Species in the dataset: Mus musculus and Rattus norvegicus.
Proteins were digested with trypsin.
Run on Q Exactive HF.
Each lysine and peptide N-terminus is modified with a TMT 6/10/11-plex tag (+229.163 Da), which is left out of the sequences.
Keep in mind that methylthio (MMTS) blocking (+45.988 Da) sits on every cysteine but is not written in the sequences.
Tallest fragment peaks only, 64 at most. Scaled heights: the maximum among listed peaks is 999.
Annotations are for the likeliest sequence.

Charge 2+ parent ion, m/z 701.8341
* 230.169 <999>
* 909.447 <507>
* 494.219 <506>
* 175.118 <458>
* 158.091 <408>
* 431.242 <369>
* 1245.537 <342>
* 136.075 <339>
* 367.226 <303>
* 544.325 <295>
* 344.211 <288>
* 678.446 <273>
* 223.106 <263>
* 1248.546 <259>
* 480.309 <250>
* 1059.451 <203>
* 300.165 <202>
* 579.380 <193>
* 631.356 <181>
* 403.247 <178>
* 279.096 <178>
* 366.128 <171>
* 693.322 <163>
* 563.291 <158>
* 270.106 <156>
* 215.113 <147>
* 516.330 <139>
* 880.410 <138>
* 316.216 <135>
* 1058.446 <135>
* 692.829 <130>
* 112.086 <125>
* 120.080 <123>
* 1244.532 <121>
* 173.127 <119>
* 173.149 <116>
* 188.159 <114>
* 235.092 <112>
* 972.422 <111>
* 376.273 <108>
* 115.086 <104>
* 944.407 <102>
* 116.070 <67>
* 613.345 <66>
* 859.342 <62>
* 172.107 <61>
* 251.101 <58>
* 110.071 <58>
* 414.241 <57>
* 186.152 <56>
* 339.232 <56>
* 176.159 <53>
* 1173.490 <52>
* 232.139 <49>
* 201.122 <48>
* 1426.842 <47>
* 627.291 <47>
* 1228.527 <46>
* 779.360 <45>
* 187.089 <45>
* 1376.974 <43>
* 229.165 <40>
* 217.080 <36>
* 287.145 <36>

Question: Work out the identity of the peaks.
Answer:
175.118,y1 +R
232.139,y2 +G
494.219,y4 +CI
859.342,y7 +SYD
972.422,y8 +L
1059.451,y9 +S
344.211,b1 +N
431.242,b2 +S
544.325,b3 +L
631.356,b4 +S
909.447,b6 +YD
1058.446,b7 +C
158.091,y1-NH3
215.113,y2-NH3
613.345,b4-H2O
316.216,a1
403.247,a2
516.330,a3
692.829,p-H2O++
693.322,p-NH3++
173.127,internal SL-CO
201.122,internal SL
223.106,internal SY-CO
251.101,internal SY
279.096,internal YD
366.128,internal SYD
112.086,imm. R-NH3
136.075,imm. Y
230.169,cleaved tag

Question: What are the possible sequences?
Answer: NSLSYDCIGR, very high, 99%